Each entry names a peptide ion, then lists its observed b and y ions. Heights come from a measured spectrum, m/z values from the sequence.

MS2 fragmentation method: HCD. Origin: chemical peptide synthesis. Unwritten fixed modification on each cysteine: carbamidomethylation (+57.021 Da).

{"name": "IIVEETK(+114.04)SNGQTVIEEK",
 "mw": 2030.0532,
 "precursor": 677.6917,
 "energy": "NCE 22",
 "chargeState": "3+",
 "ions": [[147.113,2,"y1"],[227.175,27,"b2"],[276.155,3,"y2"],[326.244,5,"b3"],[405.198,5,"y3"],[455.286,1,"b4"],[518.282,5,"y4"],[584.329,1,"b5"],[617.350,4,"y5"],[673.849,4,"y11++"],[718.398,7,"y6"],[724.373,8,"y12++"],[788.894,10,"y13++"],[846.457,3,"y7"],[853.416,21,"y14++"],[902.950,100,"y15++"],[959.492,10,"y16++"],[1017.521,2,"y9"],[1104.553,4,"y10"]]}

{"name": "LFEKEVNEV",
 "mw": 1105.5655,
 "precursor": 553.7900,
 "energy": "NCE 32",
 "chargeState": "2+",
 "ions": [[118.086,100,"y1"],[261.160,82,"b2"],[390.202,15,"b3"],[495.251,16,"b8++"],[518.297,24,"b4"],[647.340,38,"b5"],[717.378,35,"y6"],[746.408,55,"b6"],[846.420,92,"y7"],[860.451,52,"b7"],[989.494,36,"b8"],[993.489,47,"y8"]]}

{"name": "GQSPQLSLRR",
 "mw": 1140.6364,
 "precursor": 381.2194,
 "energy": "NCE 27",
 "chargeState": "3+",
 "ions": [[175.119,7,"y1"],[186.087,15,"b2"],[266.172,2,"y4++"],[273.119,3,"b3"],[322.714,4,"y5++"],[386.743,7,"y6++"],[435.269,56,"y7++"],[478.785,100,"y8++"],[531.336,2,"y4"],[644.420,2,"y5"]]}

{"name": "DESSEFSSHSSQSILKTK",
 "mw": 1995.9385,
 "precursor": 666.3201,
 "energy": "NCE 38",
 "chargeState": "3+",
 "ions": [[147.113,11,"y1"],[245.077,100,"b2"],[248.160,55,"y2"],[332.109,12,"b3"],[376.255,33,"y3"],[489.340,22,"y4"],[564.822,13,"y10++"],[602.424,5,"y5"],[608.338,8,"y11++"],[651.854,17,"y12++"],[689.456,11,"y6"],[725.388,20,"y13++"],[789.910,7,"y14++"],[817.514,2,"y7"],[833.426,9,"y15++"],[876.942,15,"y16++"],[904.546,12,"y8"],[991.578,27,"y9"],[1128.637,10,"y10"],[1215.669,7,"y11"],[1302.701,5,"y12"]]}

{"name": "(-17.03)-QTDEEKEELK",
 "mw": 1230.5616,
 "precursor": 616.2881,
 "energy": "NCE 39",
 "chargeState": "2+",
 "ions": [[147.113,100,"y1"],[213.087,14,"b2"],[260.197,50,"y2"],[323.692,2,"y5++"],[328.114,29,"b3"],[389.239,19,"y3"],[452.735,3,"y7++"],[457.157,29,"b4"],[510.248,8,"y8++"],[518.282,25,"y4"],[560.772,2,"y9++"],[586.199,12,"b5"],[646.377,24,"y5"],[714.294,5,"b6"],[775.420,14,"y6"],[843.337,34,"b7"],[904.462,5,"y7"],[972.379,28,"b8"],[1019.489,3,"y8"],[1085.463,2,"b9"]]}

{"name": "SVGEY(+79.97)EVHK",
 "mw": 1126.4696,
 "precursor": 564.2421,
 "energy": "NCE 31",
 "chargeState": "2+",
 "ions": [[147.113,6,"y1"],[187.108,23,"b2"],[244.129,4,"b3"],[284.172,14,"y2"],[378.160,2,"y5++"],[383.240,4,"y3"],[442.681,3,"y6++"],[471.192,41,"y7++"],[512.283,3,"y4"],[520.726,9,"y8++"],[755.312,19,"y5"],[884.355,5,"y6"],[941.376,100,"y7"],[981.371,1,"b8"]]}

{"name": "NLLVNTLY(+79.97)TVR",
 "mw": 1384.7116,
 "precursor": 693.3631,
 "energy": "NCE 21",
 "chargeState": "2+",
 "ions": [[175.119,6,"y1"],[228.134,49,"b2"],[274.187,2,"y2"],[341.218,92,"b3"],[375.235,7,"y3"],[440.287,49,"b4"],[473.723,2,"y7++"],[523.258,4,"y8++"],[554.330,9,"b5"],[579.800,34,"y9++"],[618.265,24,"y4"],[636.342,6,"y10++"],[655.377,8,"b6"],[731.349,18,"y5"],[768.461,4,"b7"],[832.396,23,"y6"],[946.439,100,"y7"],[1011.491,3,"b8"],[1045.508,86,"y8"],[1112.539,1,"b9"],[1158.592,39,"y9"]]}

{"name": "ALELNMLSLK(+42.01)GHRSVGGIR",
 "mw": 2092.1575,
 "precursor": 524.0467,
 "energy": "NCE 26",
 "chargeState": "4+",
 "ions": [[175.119,2,"y1"],[185.128,30,"b2"],[314.171,8,"b3"],[372.727,2,"y7++"],[407.911,1,"y11+++"],[427.255,2,"b4"],[436.921,7,"y12+++"],[441.257,4,"y8++"],[469.768,17,"y9++"],[474.616,9,"y13+++"],[518.296,8,"y14+++"],[541.298,2,"b5"],[554.820,16,"y10++"],[556.310,24,"y15+++"],[594.005,35,"y16+++"],[611.362,18,"y11++"],[637.019,66,"y17+++"],[640.356,1,"b18+++"],[654.878,100,"y12++"],[672.339,4,"b6"],[674.714,7,"y18+++"],[711.420,57,"y13++"],[776.941,27,"y14++"],[833.962,35,"y15++"],[890.504,3,"y16++"]]}

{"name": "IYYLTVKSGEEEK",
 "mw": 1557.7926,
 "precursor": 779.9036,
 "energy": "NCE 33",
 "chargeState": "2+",
 "ions": [[147.113,13,"y1"],[276.155,14,"y2"],[277.155,100,"b2"],[405.198,3,"y3"],[440.218,43,"b3"],[453.232,2,"y8++"],[503.756,10,"y9++"],[534.241,2,"y4"],[553.302,2,"b4"],[560.298,14,"y10++"],[591.262,15,"y5"],[641.830,37,"y11++"],[642.330,21,"b11++"],[654.350,5,"b5"],[678.294,46,"y6"],[723.362,29,"y12++"],[806.389,49,"y7"],[905.457,33,"y8"],[1006.505,79,"y9"],[1119.589,48,"y10"],[1282.652,40,"y11"],[1283.652,22,"b11"],[1445.716,5,"y12"]]}

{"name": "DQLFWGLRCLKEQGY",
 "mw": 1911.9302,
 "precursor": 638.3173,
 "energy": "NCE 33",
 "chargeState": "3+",
 "ions": [[182.081,31,"y1"],[239.103,10,"y2"],[244.093,100,"b2"],[357.177,19,"b3"],[367.161,7,"y3"],[496.204,3,"y4"],[527.261,3,"y8++"],[583.803,4,"y9++"],[612.314,31,"y10++"],[624.299,8,"y5"],[705.353,52,"y11++"],[737.383,1,"y6"],[778.888,63,"y12++"],[835.430,47,"y13++"],[897.413,1,"y7"],[1053.515,1,"y8"],[1223.620,4,"y10"],[1409.699,1,"y11"]]}

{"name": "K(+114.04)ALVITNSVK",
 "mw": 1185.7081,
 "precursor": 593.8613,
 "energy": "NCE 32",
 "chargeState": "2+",
 "ions": [[147.113,15,"y1"],[246.181,6,"y2"],[314.182,22,"b2"],[333.213,7,"y3"],[427.266,33,"b3"],[447.256,11,"y4"],[471.274,2,"b8++"],[526.335,16,"b4"],[548.304,30,"y5"],[639.419,8,"b5"],[661.388,54,"y6"],[740.466,3,"b6"],[760.456,52,"y7"],[873.540,100,"y8"],[941.541,4,"b8"],[944.578,59,"y9"]]}